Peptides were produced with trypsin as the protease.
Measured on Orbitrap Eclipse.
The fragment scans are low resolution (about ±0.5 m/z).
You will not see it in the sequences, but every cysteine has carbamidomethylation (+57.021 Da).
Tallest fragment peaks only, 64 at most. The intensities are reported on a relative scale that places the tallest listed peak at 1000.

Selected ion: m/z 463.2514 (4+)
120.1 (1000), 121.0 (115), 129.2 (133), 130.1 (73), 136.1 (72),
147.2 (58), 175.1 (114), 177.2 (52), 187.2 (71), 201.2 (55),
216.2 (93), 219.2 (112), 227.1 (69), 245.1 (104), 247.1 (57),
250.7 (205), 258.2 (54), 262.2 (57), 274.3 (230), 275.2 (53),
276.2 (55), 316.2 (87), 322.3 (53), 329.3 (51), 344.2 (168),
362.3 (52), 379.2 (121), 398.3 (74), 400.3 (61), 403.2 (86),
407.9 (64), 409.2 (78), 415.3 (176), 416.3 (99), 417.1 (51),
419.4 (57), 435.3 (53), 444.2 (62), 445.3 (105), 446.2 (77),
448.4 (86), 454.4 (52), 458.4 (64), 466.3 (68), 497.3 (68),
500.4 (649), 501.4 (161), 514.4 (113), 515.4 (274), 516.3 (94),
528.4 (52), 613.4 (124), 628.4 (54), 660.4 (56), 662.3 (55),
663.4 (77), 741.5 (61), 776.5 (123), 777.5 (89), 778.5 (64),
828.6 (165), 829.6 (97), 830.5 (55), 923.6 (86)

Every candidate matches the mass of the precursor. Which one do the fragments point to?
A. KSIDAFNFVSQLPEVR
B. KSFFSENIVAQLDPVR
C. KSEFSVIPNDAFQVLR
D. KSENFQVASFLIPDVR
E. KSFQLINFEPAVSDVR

Answer: A, KSIDAFNFVSQLPEVR. The counts of b and y ions that match are 16 for A, 3 for B, 6 for C, 4 for D and 4 for E.

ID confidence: 99%
Identified fragments: Imm-F (120.1) | y4 (500.4) | b5 (515.4) | y2 (274.3) | y4++ (250.7) | y7 (828.6) | y4 isotope (501.4) | y5 (613.4) | b7 (776.5) | y1 (175.1) | y7 isotope (829.6) | b5 isotope (516.3) | b2 (216.2) | b8 (923.6) | y3 (403.2) | b5-H2O (497.3) | b4 (444.2) | y6 (741.5) | b6 (662.3) | b3 (329.3)